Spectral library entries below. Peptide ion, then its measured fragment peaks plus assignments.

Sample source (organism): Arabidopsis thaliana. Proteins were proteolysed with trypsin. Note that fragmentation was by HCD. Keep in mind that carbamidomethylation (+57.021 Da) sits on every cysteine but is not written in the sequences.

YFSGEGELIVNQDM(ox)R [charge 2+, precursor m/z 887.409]
119.049 338
120.073 260
120.081 4699 "imm. F"
130.050 355
136.065 307
136.076 9037 "imm. Y"
141.066 212
145.061 689 "SG internal"
169.061 348 "GE-H2O internal"
175.119 680 "y1"
187.057 263
187.072 1800 "GE internal"
202.637 212
220.067 256
228.161 240
235.108 583 "FS internal"
238.124 437
244.094 431 "QD internal"
247.108 417
256.093 572 "SGE-H2O internal"
258.156 5810 "y2-CH4SO"
274.104 1327 "SGE internal"
283.144 9999 "a2"
293.112 401
300.155 1210 "GEL internal"
311.138 2027 "b2"
313.116 368
322.155 2776 "y2"
325.156 282
355.125 266
358.126 313
365.179 292
367.164 622
373.184 674 "y3-CH4SO"
376.153 486
395.159 293
421.174 251 "FSGE internal"
437.177 586 "y3"
442.158 1529
460.166 410
486.221 312
501.241 1154 "y4-CH4SO"
555.239 669
565.240 501 "y4"
566.225 468 "b5-H2O"
584.236 366 "b5"
588.265 284
598.261 528
615.284 5097 "y5-CH4SO"
636.786 1409
679.283 2447 "y5"
714.353 5390 "y6-CH4SO"
778.351 3610 "y6"
779.185 1061
827.439 4069 "y7-CH4SO"
828.777 570
889.994 327
891.439 1412 "y7"
940.513 2317
941.531 613
976.594 426
1126.582 1747 "y10-CH4SO"
1399.673 640 "y13-CH4SO"
1821.379 409
Match confidence: 99%

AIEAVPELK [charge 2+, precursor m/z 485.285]
114.091 117
120.081 106
129.102 1154 "y1-H2O"
130.086 337 "y1-NH3"
147.113 930 "y1"
155.081 205
157.134 9999 "a2"
173.092 332 "EA-CO internal"
173.128 233
183.077 319 "EA-H2O internal"
185.128 2502 "b2"
197.129 321 "VP internal"
199.108 973 "PE-CO internal"
201.087 870 "EA internal"
215.139 293 "IE-CO internal"
227.102 4231 "PE internal"
242.186 746 "y2-H2O"
243.134 436 "IE internal"
243.650 346 "y4^2+"
254.149 310
260.197 4382 "y2"
282.145 263 "EAV-H2O internal"
300.155 249 "EAV internal"
312.192 104
314.172 539 "b3"
326.171 229 "VPE internal"
340.186 2461 "PEL internal"
358.198 396
371.230 568 "y3-H2O"
385.208 227 "b4"
389.241 248 "y3"
450.271 355
468.282 410 "y4-H2O"
567.352 111 "y5-H2O"
585.358 527 "y5"
656.399 840 "y6"
767.431 374 "y7-H2O"
785.438 1306 "y7"
Match confidence: 99%